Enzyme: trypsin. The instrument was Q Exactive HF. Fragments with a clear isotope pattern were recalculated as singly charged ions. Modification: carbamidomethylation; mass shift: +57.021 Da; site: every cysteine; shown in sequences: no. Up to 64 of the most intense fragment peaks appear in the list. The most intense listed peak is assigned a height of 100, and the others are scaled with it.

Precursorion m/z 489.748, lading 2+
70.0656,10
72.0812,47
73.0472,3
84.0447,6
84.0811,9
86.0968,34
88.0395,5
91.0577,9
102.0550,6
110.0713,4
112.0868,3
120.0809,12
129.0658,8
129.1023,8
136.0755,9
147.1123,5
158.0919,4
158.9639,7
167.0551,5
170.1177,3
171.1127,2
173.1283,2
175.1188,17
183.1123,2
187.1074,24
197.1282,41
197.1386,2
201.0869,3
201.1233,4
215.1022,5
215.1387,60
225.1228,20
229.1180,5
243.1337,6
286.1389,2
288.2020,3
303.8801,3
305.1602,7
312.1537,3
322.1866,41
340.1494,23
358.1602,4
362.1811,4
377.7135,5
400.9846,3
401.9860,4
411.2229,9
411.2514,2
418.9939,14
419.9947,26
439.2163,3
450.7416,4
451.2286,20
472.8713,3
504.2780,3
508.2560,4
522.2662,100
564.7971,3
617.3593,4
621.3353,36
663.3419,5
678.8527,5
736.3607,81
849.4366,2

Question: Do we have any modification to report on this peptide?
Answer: No, none to report.

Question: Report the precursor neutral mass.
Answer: 977.481 Da, where the mass equals 2 times (m/z − 1.00728).

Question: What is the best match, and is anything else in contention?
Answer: EIDVAEFR - 99%

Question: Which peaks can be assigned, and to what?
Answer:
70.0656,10 [?]
72.0812,47 [imm. V]
73.0472,3 [?]
84.0447,6 [imm. E-H2O]
84.0811,9 [?]
86.0968,34 [imm. L/I]
88.0395,5 [imm. D]
91.0577,9 [?]
102.0550,6 [a(1)]
110.0713,4 [?]
112.0868,3 [imm. R-NH3]
120.0809,12 [imm. F]
129.0658,8 [?]
129.1023,8 [?]
136.0755,9 [?]
147.1123,5 [?]
158.0919,4 [y(1)-NH3]
158.9639,7 [?]
167.0551,5 [?]
170.1177,3 [?]
171.1127,2 [VA internal]
173.1283,2 [?]
175.1188,17 [y(1)]
183.1123,2 [?]
187.1074,24 [DV-CO internal]
197.1282,41 [?]
197.1386,2 [?]
201.0869,3 [AE internal]
201.1233,4 [ID-CO internal]
215.1022,5 [DV internal]
215.1387,60 [a(2)]
225.1228,20 [b(2)-H2O]
229.1180,5 [ID internal]
243.1337,6 [b(2)]
286.1389,2 [DVA internal]
288.2020,3 [?]
303.8801,3 [?]
305.1602,7 [y(2)-NH3]
312.1537,3 [?]
322.1866,41 [y(2)]
340.1494,23 [b(3)-H2O]
358.1602,4 [b(3)]
362.1811,4 [?]
377.7135,5 [?]
400.9846,3 [?]
401.9860,4 [?]
411.2229,9 [?]
411.2514,2 [?]
418.9939,14 [?]
419.9947,26 [?]
439.2163,3 [b(4)-H2O]
450.7416,4 [?]
451.2286,20 [y(3)]
472.8713,3 [?]
504.2780,3 [?]
508.2560,4 [?]
522.2662,100 [y(4)]
564.7971,3 [?]
617.3593,4 [?]
621.3353,36 [y(5)]
663.3419,5 [?]
678.8527,5 [?]
736.3607,81 [y(6)]
849.4366,2 [y(7)]

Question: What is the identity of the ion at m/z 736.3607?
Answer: Ion: y(6). m/z: 736.3607. Corresponds to the last 6 residues (DVAEFR), charge 1+.